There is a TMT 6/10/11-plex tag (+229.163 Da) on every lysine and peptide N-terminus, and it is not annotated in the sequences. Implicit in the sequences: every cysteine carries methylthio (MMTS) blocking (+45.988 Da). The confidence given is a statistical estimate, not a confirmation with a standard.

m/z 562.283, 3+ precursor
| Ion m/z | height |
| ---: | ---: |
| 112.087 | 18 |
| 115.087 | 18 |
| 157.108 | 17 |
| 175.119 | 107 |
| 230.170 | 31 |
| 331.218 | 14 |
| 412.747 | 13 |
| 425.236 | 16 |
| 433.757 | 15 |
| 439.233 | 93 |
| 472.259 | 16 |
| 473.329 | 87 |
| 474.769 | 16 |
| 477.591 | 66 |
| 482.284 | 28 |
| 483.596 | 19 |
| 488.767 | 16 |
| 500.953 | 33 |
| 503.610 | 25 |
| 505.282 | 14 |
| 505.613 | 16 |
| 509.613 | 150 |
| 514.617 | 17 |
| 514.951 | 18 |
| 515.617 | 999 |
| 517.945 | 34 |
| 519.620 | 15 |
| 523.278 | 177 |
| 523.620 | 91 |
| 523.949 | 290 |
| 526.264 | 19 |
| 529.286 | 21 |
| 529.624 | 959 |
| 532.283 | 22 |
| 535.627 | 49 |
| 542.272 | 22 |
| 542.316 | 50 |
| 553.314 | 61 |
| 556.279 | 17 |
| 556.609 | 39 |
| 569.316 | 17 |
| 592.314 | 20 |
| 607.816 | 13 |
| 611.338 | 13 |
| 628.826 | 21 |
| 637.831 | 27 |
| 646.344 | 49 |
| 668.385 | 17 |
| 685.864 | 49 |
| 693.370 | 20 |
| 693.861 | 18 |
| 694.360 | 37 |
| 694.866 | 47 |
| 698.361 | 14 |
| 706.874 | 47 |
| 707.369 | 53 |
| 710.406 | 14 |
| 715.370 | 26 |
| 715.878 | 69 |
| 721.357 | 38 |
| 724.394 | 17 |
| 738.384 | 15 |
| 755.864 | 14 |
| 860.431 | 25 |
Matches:
1. TSSSERVS[+79.9663]PGGRR, probability 99%
Chemical formula: C61[13C]4H115N23[15N]O26P
Backbone bonds with an ion: 8 of 12
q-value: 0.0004
Taxon: Mus musculus
Residues the ladder does not order: P9-R12
Annotated peaks:
529.624,precursor-H3PO4+++
523.278,b8-H3PO4++
175.119,y1
439.233,b6++
707.369,b12-H3PO4++ iso1
542.316,y5
706.874,b12-H3PO4++
556.609,precursor-NH3+++
721.357,b5
230.170,tag ion
860.431,b6-NH3
628.826,b11-H3PO4++
592.314,b4
112.087,imm R-NH3
556.279,precursor-H2O+++
157.108,y1-H2O
488.767,b7++
433.757,y8-H3PO4++
505.282,b3
755.864,b12++
331.218,b1
710.406,y7-H3PO4
611.338,y6-H3PO4

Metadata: Source organism: Mus musculus. Sample details: strain: C57BL/6J; material: quadriceps muscle; extract: TiO2 phosphopeptide enrichment (acetyl-lysine flow-through); sex: male; mixed groups: young, aged, aged + Corylin, pooled reference. Proteins were digested with trypsin. Run on Orbitrap Fusion Lumos.